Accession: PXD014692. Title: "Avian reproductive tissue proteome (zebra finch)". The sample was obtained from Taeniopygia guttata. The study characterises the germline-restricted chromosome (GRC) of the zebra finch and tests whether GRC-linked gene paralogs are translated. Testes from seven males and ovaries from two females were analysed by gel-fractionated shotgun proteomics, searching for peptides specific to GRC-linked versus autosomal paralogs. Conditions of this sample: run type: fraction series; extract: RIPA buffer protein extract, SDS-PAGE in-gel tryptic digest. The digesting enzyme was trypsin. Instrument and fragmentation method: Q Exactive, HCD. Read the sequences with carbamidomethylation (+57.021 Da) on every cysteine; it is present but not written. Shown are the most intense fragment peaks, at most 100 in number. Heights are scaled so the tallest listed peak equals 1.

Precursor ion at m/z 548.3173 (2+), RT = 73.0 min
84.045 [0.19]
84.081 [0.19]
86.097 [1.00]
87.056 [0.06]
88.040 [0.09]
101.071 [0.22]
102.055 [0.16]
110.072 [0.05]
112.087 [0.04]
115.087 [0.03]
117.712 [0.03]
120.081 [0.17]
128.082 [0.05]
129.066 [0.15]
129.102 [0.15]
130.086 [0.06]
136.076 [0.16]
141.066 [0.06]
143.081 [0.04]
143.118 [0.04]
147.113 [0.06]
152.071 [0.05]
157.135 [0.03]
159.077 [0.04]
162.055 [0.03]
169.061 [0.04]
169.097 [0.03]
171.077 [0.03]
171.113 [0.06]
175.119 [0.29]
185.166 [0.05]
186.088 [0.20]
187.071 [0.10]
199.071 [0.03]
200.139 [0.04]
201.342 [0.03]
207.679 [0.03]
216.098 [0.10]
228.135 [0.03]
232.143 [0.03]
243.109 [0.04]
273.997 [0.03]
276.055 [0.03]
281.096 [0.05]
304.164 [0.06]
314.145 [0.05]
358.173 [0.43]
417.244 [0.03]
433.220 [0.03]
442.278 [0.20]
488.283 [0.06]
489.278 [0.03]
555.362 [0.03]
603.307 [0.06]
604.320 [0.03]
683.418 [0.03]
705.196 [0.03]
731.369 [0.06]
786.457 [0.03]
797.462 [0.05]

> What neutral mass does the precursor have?
The calculation (m/z − 1.00728) × 2 returns 1094.620 Da.

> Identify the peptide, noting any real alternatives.
ANLNQIPLGR
Posterior probability: 99%
Not ruled out: none close

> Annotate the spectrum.
175.119 [y1] | 232.143 [y2] | 442.278 [y4] | 555.362 [y5] | 683.418 [y6] | 797.462 [y7] | 186.088 [b2] | 169.061 [b2-NH3] | 84.045 [immonium Q-NH3] | 86.097 [immonium L/I] | 87.056 [immonium N] | 101.071 [immonium Q] | 112.087 [immonium R-NH3]

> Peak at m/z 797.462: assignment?
Ion y7 is the peak at m/z 797.462: the last 7 residues (NQIPLGR), charge 1+.

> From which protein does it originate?
SPRY domain-containing protein 7 (B5FZR1), residues 86 to 95 (other genes whose proteins hold it: 3).

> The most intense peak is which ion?
m/z 86.097 corresponds to immonium L/I, i.e. the immonium ion of leucine or isoleucine.

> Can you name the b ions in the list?
b2.